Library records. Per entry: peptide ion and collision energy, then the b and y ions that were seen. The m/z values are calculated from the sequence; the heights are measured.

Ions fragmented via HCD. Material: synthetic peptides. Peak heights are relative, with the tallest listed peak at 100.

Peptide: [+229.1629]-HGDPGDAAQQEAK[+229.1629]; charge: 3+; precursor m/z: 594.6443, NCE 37
404.693 100 [b6(2+)]
539.278 90 [b3]
447.313 65 [y2]
576.355 50 [y3]
440.212 41 [b7(2+)]
376.276 38 [y1]
808.379 35 [b6]
704.414 33 [y4]
950.453 21 [b8]
879.416 19 [b7]
367.229 10 [b1]
832.473 8 [y5]
347.180 7 [b5(2+)]
475.730 7 [b8(2+)]
1078.511 6 [b9]
270.142 5 [b3(2+)]
693.352 5 [b5]
424.251 4 [b2]
539.759 3 [b9(2+)]
903.510 3 [y6]
224.160 2 [y2(2+)]
318.669 2 [b4(2+)]
603.789 2 [b10(2+)]

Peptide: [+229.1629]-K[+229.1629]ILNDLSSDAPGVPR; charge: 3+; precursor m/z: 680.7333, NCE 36
521.837 100 [b5(2+)]
722.924 60 [b9(2+)]
596.352 54 [y6]
758.443 18 [b10(2+)]
525.314 16 [y5]
578.379 16 [b6(2+)]
885.442 16 [y9]
998.527 15 [y10]
621.895 13 [b7(2+)]
350.760 12 [b2(2+)]
407.302 12 [b3(2+)]
464.323 10 [b4(2+)]
835.480 10 [b12(2+)]
272.172 9 [y2]
294.218 8 [b1(2+)]
798.410 8 [y8]
1227.596 7 [y12]
711.378 5 [y7]
175.119 4 [y1]
665.411 4 [b8(2+)]
1113.553 4 [y11]
1340.680 4 [y13]
263.161 3 [y5(2+)]
428.262 3 [y4]
587.428 3 [b1]
1042.666 3 [b5]
700.512 2 [b2]
806.969 2 [b11(2+)]
885.014 2 [b13(2+)]
1444.841 2 [b9]
1453.765 2 [y14]
813.596 1 [b3]
1155.750 1 [b6]
1515.878 1 [b10]

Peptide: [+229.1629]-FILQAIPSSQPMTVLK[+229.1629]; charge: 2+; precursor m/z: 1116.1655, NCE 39
377.239 100 [b1]
802.502 94 [b5]
731.465 88 [b4]
490.323 84 [b2]
376.276 61 [y1]
603.407 53 [b3]
489.360 44 [y2]
917.569 43 [y6]
915.586 38 [b6]
1316.745 29 [y10]
588.428 17 [y3]
689.476 16 [y4]
1045.628 3 [y7]
1132.660 3 [y8]
1219.692 3 [y9]
820.516 2 [y5]
1314.762 2 [b10]
1429.829 2 [y11]
1500.866 1 [y12]

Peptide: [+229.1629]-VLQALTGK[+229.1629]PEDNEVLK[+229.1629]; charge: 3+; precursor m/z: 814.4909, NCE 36
1172.636 100 [y8]
635.418 98 [b8(2+)]
805.980 96 [b11(2+)]
376.276 94 [y1]
329.239 83 [b1]
831.514 61 [y5]
570.381 56 [b3]
442.323 54 [b2]
1057.117 48 [y15(2+)]
641.418 44 [b4]
489.360 41 [y2]
936.546 39 [y13(2+)]
754.502 31 [b5]
844.485 31 [y11(2+)]
927.522 31 [b13(2+)]
588.428 28 [y3]
748.466 28 [b10(2+)]
793.961 24 [y10(2+)]
977.057 24 [b14(2+)]
901.027 22 [y12(2+)]
1000.575 22 [y14(2+)]
855.550 20 [b6]
946.541 20 [y6]
1033.599 19 [b15(2+)]
717.471 15 [y4]
765.451 11 [y9(2+)]
912.572 11 [b7]
1269.829 11 [b8]
863.001 9 [b12(2+)]
586.822 6 [y8(2+)]
1075.583 6 [y7]

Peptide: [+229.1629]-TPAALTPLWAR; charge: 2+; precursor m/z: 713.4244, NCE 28
331.218 100 [b1]
1095.631 68 [y10]
784.477 13 [b6]
175.119 11 [y1]
683.429 7 [b5]
994.613 7 [b8]
548.319 6 [y10(2+)]
570.345 6 [b4]
743.420 6 [y6]
642.372 5 [y5]
856.504 4 [y7]
499.308 3 [b3]
1251.730 3 [b10]
927.541 2 [y8]
998.578 2 [y9]
1180.693 2 [b9]
246.156 1 [y2]

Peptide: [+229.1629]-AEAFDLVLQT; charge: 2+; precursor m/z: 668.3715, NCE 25
975.535 100 [b7]
876.466 69 [b6]
1088.619 45 [b8]
763.382 37 [b5]
248.124 27 [y2]
361.208 13 [y3]
501.287 3 [b3]
648.355 3 [b4]
430.250 1 [b2]

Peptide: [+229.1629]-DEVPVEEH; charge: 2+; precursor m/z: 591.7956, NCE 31
156.077 100 [y1]
573.308 99 [b3]
1027.515 82 [b7]
898.472 60 [b6]
769.429 40 [b5]
474.240 29 [b2]
285.119 26 [y2]
610.283 17 [y5]
414.162 9 [y3]
670.361 9 [b4]

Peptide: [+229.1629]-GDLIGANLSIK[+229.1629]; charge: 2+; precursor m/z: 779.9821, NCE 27
402.219 100 [b2]
376.276 87 [y1]
628.387 72 [b4]
515.303 49 [b3]
931.577 45 [y7]
576.392 40 [y3]
489.360 28 [y2]
756.445 22 [b6]
1157.745 21 [y9]
803.519 20 [y5]
685.408 18 [b5]
1044.661 16 [y8]
870.488 15 [b7]
689.476 14 [y4]
1183.688 12 [b10]
874.556 11 [y6]
983.572 11 [b8]
1070.604 10 [b9]
287.192 8 [b1]
1272.772 3 [y10]

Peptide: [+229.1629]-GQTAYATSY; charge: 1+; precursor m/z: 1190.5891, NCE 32
750.398 100 [b5]
587.335 86 [b4]
821.435 72 [b6]
516.298 43 [b3]
922.483 35 [b7]
415.250 25 [b2]
1009.515 14 [b8]
287.192 9 [b1]
269.113 1 [y2]

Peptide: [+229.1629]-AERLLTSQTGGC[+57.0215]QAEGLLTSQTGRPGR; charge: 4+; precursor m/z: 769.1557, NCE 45
672.378 100 [b11(2+)]
329.193 88 [y3]
816.422 76 [b13(2+)]
175.119 74 [y1]
752.393 55 [b12(2+)]
643.867 48 [b10(2+)]
564.832 46 [b8(2+)]
916.462 35 [b15(2+)]
621.849 30 [y12(2+)]
615.356 27 [b9(2+)]
851.941 24 [b14(2+)]
293.679 22 [b3(2+)]
944.973 21 [b16(2+)]
959.502 21 [y9]
301.207 20 [b1]
430.250 20 [b2]
500.803 19 [b7(2+)]
593.339 19 [y11(2+)]
771.422 18 [y7]
858.454 17 [y8]
480.254 14 [y9(2+)]
536.797 14 [y10(2+)]
586.351 14 [b3]
721.889 14 [y14(2+)]
429.731 13 [y8(2+)]
386.215 12 [y7(2+)]
1343.748 12 [b11]
457.287 11 [b6(2+)]
542.316 11 [y5]
686.371 11 [y13(2+)]
894.445 10 [y17(2+)]
1072.586 10 [y10]
1128.657 10 [b8]
785.918 9 [y15(2+)]
973.479 9 [y19(2+)]
271.662 8 [y5(2+)]
643.363 8 [y6]
922.955 8 [y18(2+)]
322.185 7 [y6(2+)]
350.221 5 [b4(2+)]
406.763 5 [b5(2+)]
232.140 4 [y2]

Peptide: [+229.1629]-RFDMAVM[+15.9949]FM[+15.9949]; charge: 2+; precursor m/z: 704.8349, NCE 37
475.260 100 [b6(2+)]
850.444 98 [b5]
949.513 98 [b6]
548.778 80 [b7(2+)]
166.053 76 [y1]
648.367 73 [b3]
425.726 66 [b5(2+)]
313.122 52 [y2]
779.407 30 [b4]
390.207 22 [b4(2+)]
1096.548 20 [b7]
386.271 11 [b1]
622.312 8 [b8(2+)]
460.157 7 [y3]
533.340 4 [b2]

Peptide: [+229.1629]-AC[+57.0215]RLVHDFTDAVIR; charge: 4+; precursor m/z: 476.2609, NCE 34
541.292 100 [b7(2+)]
361.197 77 [b7(3+)]
458.309 39 [y4]
573.336 36 [y5]
483.779 34 [b6(2+)]
415.249 24 [b5(2+)]
322.855 23 [b6(3+)]
387.271 23 [y3]
288.203 21 [y2]
674.383 21 [y6]
175.119 14 [y1]
482.245 14 [b10(3+)]
722.864 10 [b10(2+)]
410.220 9 [b8(3+)]
614.827 9 [b8(2+)]
309.173 4 [b3(2+)]
443.903 4 [b9(3+)]
365.715 3 [b4(2+)]
429.235 3 [y11(3+)]
758.382 3 [b11(2+)]
821.452 3 [y7]
643.349 2 [y11(2+)]
665.350 2 [b9(2+)]
194.139 1 [y3(2+)]
505.924 1 [b11(3+)]

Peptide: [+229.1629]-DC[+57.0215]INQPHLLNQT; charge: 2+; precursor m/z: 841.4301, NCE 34
547.766 100 [b7(2+)]
860.413 83 [b5]
732.355 35 [b4]
604.308 28 [b8(2+)]
505.228 20 [b2]
618.312 19 [b3]
660.850 12 [b9(2+)]
717.872 11 [b10(2+)]
345.197 10 [b1]
1094.525 6 [b7]
781.901 5 [b11(2+)]
822.447 4 [y7]
248.124 2 [y2]
362.167 2 [y3]
725.394 2 [y6]
957.466 2 [b6]
589.320 1 [y10(2+)]
1207.609 1 [b8]

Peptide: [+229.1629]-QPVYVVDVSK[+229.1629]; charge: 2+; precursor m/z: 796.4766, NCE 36
358.229 100 [b1]
1234.724 55 [y9]
562.376 38 [y3]
376.276 27 [y1]
776.472 25 [y5]
463.308 22 [y2]
677.403 22 [y4]
1038.603 18 [y7]
717.413 17 [b4]
554.350 15 [b3]
1030.577 15 [b7]
875.540 14 [y6]
816.482 12 [b5]
455.282 7 [b2]
1137.672 6 [y8]
915.550 5 [b6]
1129.646 3 [b8]